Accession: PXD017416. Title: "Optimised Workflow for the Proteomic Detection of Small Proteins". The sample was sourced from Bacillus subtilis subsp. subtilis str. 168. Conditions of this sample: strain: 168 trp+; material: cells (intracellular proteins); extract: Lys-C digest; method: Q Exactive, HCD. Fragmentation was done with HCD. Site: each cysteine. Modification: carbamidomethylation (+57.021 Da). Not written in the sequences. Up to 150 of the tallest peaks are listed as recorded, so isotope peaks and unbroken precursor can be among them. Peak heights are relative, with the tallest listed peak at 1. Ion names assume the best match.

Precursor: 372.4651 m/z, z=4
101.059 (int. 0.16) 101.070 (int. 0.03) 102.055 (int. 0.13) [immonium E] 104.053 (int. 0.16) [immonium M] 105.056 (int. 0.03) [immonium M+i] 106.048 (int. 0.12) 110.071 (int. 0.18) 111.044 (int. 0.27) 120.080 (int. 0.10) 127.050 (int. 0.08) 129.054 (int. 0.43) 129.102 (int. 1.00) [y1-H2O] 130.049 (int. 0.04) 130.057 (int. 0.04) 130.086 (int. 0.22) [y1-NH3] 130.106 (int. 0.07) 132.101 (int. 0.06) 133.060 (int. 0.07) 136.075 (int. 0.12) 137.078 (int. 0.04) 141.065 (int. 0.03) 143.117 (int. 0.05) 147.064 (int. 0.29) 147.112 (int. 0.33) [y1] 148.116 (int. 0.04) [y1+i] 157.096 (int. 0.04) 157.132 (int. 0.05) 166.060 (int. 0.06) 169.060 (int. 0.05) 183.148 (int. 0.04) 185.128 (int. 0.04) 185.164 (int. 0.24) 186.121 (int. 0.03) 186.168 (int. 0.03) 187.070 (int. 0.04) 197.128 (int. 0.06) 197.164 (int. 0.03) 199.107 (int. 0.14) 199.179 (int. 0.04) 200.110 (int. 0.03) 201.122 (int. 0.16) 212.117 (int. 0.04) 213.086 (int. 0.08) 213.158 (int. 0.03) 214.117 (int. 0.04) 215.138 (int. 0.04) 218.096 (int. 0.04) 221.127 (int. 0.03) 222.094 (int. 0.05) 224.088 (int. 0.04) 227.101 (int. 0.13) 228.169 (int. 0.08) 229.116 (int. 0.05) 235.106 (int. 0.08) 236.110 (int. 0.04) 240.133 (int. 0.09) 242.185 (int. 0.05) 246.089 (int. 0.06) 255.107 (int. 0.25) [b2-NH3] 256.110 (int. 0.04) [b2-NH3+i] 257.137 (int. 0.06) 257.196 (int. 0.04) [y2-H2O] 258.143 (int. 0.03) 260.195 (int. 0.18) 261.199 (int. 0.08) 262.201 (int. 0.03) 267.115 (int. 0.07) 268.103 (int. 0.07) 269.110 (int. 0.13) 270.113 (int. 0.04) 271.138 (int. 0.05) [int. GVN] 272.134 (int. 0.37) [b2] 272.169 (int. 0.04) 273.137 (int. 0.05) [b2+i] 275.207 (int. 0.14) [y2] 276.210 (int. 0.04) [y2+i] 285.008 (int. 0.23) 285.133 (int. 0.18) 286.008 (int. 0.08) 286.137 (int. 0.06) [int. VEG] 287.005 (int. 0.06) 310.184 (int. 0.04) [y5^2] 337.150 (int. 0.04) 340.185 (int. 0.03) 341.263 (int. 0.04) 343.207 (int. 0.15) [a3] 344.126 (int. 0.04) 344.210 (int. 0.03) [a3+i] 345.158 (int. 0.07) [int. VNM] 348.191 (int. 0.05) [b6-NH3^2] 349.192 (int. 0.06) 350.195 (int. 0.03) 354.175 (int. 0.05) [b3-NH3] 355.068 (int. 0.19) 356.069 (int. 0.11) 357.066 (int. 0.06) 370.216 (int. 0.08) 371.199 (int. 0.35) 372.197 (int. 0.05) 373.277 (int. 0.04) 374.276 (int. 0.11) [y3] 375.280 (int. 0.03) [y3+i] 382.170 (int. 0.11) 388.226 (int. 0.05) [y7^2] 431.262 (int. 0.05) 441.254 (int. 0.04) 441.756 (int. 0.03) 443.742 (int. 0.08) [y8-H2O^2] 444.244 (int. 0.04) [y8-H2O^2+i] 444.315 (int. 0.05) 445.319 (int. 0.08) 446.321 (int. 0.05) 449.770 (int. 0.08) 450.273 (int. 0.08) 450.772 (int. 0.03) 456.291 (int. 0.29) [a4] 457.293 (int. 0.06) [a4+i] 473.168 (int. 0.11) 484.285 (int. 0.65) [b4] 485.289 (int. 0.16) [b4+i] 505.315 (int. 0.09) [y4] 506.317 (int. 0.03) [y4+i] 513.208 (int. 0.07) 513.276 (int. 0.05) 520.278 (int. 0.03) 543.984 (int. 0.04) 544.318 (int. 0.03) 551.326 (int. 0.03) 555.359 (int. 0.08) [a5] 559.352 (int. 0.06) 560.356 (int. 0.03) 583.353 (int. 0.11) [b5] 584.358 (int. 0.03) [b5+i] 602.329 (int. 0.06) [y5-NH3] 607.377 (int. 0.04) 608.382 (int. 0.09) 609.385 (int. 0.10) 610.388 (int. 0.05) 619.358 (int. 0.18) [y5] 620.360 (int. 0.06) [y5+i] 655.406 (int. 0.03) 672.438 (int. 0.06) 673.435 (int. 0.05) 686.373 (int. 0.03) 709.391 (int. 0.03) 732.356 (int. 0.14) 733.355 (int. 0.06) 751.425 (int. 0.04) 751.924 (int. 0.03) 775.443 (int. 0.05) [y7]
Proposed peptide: DRVLVEGVNMVKK (0.99)
Calculated mass: 1485.8337 Da
Bond coverage: 9 of 12
Neutral mass: 1485.831 Da